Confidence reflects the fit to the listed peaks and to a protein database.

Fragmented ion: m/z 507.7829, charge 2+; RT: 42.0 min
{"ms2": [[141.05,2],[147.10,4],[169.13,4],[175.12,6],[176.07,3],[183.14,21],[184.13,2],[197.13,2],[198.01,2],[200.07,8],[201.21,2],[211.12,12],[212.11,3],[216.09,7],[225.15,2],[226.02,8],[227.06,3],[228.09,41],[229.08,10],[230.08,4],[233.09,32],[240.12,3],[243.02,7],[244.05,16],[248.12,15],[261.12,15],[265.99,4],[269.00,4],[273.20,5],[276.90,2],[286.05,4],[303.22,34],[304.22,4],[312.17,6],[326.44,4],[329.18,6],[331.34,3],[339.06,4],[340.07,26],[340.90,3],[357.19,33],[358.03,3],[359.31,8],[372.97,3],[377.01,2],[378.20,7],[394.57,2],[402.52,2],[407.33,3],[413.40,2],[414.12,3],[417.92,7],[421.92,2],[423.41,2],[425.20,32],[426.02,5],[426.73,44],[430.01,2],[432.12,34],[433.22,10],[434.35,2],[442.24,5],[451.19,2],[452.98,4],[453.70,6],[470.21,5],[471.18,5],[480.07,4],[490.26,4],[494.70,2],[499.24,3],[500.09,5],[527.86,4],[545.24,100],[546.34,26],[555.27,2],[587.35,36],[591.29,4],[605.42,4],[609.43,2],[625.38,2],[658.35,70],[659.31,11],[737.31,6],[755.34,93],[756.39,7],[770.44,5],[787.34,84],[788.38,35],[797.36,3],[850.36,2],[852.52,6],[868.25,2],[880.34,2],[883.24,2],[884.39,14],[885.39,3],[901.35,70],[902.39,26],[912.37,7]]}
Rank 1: INELIEQR 0.99
Chemical formula: C43H75N13O15
Calculated mass: 1013.5506 Da
Error: +0.7 ppm
Share of listed intensity explained: 54%
Cleavages seen: 7 of 7
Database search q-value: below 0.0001
Protein: Cysteine--tRNA ligase (cysS, D6GRR5)
Position in protein: 420-427
Neutral mass: 1013.551 Da
Marked peaks: 175.12 is y1, 200.07 is a2, 211.12 is b2-NH3, 228.09 is b2, 303.22 is y2, 329.18 is a3, 339.06 is b3-H2O, 340.07 is b3-NH3, 357.19 is b3, 358.03 is b3 isotope, 414.12 is y3-H2O, 432.12 is y3, 433.22 is y3 isotope, 470.21 is b4, 545.24 is y4, 546.34 is y4 isotope, 658.35 is y5, 659.31 is y5 isotope, 787.34 is y6, 788.38 is y6 isotope, 884.39 is y7-NH3, 885.39 is y7-NH3 isotope, 901.35 is y7, 902.39 is y7 isotope

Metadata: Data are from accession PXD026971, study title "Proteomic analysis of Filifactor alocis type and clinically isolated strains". The sample under study is from Filifactor alocis. Conditions of this sample: material: cells; medium: fastidious anaerobe agar; time: 3 days; extract: tryptic digest (PreOmics iST). The proteins were cleaved with trypsin. How were the spectra acquired? On Orbitrap Fusion, using HCD. Fragment m/z values are accurate only to about 0.5.